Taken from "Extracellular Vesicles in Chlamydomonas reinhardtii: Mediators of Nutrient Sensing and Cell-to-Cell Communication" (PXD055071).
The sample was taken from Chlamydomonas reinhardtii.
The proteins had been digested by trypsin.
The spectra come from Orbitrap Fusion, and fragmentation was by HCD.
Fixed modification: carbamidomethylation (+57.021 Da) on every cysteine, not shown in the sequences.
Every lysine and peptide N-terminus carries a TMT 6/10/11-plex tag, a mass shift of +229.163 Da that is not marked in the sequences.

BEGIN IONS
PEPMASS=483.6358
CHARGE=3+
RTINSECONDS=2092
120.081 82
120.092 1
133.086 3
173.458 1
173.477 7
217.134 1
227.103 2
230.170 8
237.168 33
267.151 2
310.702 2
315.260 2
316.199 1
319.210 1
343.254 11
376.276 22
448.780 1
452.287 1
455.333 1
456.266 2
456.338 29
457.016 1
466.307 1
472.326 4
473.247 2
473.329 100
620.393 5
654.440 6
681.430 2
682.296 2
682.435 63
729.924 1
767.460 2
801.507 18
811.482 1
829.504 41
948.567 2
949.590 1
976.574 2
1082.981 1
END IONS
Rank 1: ILPEFFPK - 99%
PTMs: only the fixed ones
Calculated monoisotopic mass: 1447.8845 Da
Error: +0.8 ppm
Cleavages seen: 6 of 7
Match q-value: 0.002
Taxon: Chlamydomonas reinhardtii
Neutral mass: 1447.886 Da
Ions assigned:
Imm-F: 120.081
internal-PE: 227.103
whole tag: 230.170
y2 2+: 237.168
y3 2+: 310.702
a1: 315.260
b1: 343.254
y1: 376.276
b2: 456.338
y2: 473.329
y3: 620.393
a4: 654.440
b4: 682.435
y4: 767.460
a5: 801.507
b5: 829.504
b6: 976.574